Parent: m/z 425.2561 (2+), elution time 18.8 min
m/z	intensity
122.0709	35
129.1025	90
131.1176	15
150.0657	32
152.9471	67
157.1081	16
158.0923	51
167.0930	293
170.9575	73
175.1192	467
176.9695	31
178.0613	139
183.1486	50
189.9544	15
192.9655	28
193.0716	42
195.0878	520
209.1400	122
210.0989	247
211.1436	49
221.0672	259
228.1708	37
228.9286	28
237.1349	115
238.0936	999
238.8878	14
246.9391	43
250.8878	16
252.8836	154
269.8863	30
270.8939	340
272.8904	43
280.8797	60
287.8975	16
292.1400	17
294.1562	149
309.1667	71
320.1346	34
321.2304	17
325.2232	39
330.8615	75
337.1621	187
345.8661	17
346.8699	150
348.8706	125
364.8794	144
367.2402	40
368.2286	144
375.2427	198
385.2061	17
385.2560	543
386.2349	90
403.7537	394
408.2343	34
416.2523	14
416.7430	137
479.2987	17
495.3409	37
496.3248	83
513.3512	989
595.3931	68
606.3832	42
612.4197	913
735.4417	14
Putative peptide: (carb)-GHVKPIR
Probability correct: 90%
PTMs: carbamylation on the N-terminus
Elemental formula: C37H64N14O9
Intensity explained: 60%
Stretches of unproven order: P5-I6
Assigned peaks:
157.1081  y1-H2O
158.0923  y1-NH3
175.1192  y1
183.1486  int(PI-CO)
209.1400  int(HV-CO)
210.0989  a2
211.1436  int(PI)
228.1708  int(VK)
237.1349  int(HV)
238.0936  b2
309.1667  a3
325.2232  int(VKP)
337.1621  b3
368.2286  y3-NH3
375.2427  y6 2+
385.2560  y3
416.2523  parent-H2O 2+
416.7430  parent-NH3 2+
495.3409  y4-H2O
496.3248  y4-NH3
513.3512  y4
595.3931  y5-NH3
612.4197  y5

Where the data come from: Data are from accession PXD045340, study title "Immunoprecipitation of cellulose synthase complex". Sampled organism(s): Arabidopsis thaliana. Conditions of this sample: material: seedlings; genotype: expressing LTi6b-GFP; treatment: control bait LTi6b-GFP; time: 10 days old; extract: GFP-Trap immunoprecipitation, on-bead trypsin digest. The protein sample was treated with trypsin for digestion. MS2 spectra: HCD, acquired on Q Exactive.